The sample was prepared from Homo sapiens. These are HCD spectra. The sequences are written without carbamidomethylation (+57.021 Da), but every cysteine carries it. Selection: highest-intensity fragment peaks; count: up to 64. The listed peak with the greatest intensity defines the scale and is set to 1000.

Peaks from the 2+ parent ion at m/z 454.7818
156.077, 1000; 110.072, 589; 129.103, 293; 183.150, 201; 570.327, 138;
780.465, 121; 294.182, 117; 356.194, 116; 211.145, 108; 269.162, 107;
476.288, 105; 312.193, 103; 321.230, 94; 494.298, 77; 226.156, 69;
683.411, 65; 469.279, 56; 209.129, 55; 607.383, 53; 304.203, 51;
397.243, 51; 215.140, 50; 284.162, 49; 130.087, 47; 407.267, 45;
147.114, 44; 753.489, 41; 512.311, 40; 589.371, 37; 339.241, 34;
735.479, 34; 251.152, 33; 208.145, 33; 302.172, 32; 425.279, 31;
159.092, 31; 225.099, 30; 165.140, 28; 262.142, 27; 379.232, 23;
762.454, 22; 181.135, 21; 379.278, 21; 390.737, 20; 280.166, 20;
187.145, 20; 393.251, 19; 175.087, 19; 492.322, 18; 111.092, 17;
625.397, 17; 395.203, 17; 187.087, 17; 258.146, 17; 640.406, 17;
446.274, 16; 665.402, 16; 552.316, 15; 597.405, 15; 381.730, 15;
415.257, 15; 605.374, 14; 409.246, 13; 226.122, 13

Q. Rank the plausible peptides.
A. {"KPLTLSLH": "very strong"}

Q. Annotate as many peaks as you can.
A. 110.072 = imm. H; 156.077 = y1; 183.150 = internal-PL-28; 187.145 = internal-LT-28; 208.145 = b2-18; 209.129 = b2-17; 211.145 = internal-PL; 215.140 = internal-LT; 226.156 = b2; 251.152 = y2-18; 269.162 = y2; 284.162 = internal-TLS-18; 302.172 = internal-TLS; 312.193 = b6-17(2+); 321.230 = b3-18; 339.241 = b3; 356.194 = y3; 381.730 = y7-18(2+); 390.737 = y7(2+); 415.257 = internal-LTLS; 425.279 = internal-PLTL; 446.274 = prec-17(2+); 469.279 = y4; 512.311 = internal-PLTLS; 552.316 = y5-18; 570.327 = y5; 625.397 = internal-PLTLSL; 640.406 = b6; 665.402 = y6-18; 683.411 = y6; 735.479 = b7-18; 753.489 = b7; 762.454 = y7-18; 780.465 = y7

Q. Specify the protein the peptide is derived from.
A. Torsin-1A (TOR1A, O14656), residues 94 to 101 (not unique: other genes encoding it, 1).

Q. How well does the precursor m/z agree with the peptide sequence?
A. The mass error is -0.1 ppm, as the calculated m/z is 454.7818.

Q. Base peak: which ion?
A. m/z: 156.077 | Ion: y1 | Description: the last residue (H), charge 1+